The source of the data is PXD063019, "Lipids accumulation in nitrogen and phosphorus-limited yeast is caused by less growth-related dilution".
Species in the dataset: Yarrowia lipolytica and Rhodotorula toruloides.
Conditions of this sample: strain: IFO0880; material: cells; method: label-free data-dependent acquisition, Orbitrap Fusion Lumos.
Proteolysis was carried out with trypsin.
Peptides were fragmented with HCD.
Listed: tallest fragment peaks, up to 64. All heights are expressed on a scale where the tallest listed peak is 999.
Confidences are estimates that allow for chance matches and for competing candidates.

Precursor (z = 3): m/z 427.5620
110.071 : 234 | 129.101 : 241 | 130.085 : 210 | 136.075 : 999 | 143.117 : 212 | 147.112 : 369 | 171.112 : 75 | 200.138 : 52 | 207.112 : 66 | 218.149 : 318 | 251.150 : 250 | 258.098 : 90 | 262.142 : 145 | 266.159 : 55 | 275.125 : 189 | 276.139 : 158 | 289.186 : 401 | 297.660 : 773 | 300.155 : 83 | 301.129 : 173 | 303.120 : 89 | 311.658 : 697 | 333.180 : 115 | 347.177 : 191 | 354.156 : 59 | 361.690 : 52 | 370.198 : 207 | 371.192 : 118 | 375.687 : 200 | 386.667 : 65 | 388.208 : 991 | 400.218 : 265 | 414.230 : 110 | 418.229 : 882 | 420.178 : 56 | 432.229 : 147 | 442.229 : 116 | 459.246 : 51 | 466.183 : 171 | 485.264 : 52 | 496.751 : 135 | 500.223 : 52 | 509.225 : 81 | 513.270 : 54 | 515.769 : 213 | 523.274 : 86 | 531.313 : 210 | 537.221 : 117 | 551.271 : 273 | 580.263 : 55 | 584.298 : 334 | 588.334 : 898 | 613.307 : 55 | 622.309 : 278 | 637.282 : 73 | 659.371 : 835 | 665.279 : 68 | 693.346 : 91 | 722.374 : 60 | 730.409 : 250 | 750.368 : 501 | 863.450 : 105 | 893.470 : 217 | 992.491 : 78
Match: LHHYAAGIEAAK
Posterior probability: 99%
PTMs: none
Calculated mass: 1279.6673 Da
Precursor mass error: -2.5 ppm
Matched intensity: 83%
Bonds covered: 11 of 11
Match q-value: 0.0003
Observed mass: 1279.664 Da
Stretches of unproven order: none
Interpreted peaks: Imm-H 110.071, y1-H2O 129.101, y1-NH3 130.085, Imm-Y 136.075, internal GI-CO 143.117, y1 147.112, internal GI 171.112, y2-H2O 200.138, y2 218.149, b2 251.150, y5++ 266.159, internal HH 275.125, b4++ 276.139, y3 289.186, internal GIE 300.155, internal HY 301.129, b5++ 311.658, b6++ 347.177, b3-H2O 370.198, internal AGIE 371.192, b7++ 375.687, b3 388.208, y4-H2O 400.218, y4 418.229, b8++ 432.229, b9++ 496.751, internal HHYA 509.225, y10++ 515.769, a4 523.274, y5 531.313, b4 551.271, y11++ 584.298, y6 588.334, b5 622.309, y7 659.371, b6 693.346, a7 722.374, y8 730.409, b7 750.368, b8 863.450, y9 893.470, b9 992.491